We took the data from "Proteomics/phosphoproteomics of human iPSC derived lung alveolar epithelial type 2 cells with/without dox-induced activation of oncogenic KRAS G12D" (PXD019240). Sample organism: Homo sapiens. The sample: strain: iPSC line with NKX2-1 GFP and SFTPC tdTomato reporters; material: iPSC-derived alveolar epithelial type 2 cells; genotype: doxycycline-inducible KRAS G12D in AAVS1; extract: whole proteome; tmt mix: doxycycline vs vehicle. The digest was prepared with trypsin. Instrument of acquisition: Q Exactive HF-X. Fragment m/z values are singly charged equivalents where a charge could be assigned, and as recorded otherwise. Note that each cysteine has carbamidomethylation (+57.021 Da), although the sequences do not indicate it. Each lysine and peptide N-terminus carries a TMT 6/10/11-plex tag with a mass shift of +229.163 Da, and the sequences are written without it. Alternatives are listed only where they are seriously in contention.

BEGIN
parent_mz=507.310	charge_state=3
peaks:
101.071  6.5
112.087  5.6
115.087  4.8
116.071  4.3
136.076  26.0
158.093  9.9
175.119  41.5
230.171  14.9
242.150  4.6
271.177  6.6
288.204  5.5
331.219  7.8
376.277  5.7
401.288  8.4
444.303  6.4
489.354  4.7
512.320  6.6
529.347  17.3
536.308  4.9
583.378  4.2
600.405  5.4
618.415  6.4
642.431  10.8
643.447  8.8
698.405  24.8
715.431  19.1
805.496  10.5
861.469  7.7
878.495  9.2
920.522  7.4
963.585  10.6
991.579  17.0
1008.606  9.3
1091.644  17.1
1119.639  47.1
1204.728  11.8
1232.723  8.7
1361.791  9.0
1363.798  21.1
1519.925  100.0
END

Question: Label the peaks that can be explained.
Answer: y1 175.12, y2 288.20, y3 401.29, y4 529.35, y5 642.43, y6 805.50, y7 920.52, b1 331.22, b2 444.30, b3 600.41, b4 715.43, b5 878.50, b6 991.58, b7 1119.64, b8 1232.72, y1-17 158.09, y2-17 271.18, y4-17 512.32, b3-17 583.38, b4-17 698.41, b5-17 861.47, a6 963.59, a7 1091.64, a8 1204.73, parent 1519.93, LQ internal 242.15, Imm-Q 101.07, Imm-R-17 112.09, Imm-Y 136.08, whole tag 230.17

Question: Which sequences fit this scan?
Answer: TLRDYLQLLR - 99%

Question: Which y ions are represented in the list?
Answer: y1, y2, y3, y4, y5, y6 and y7.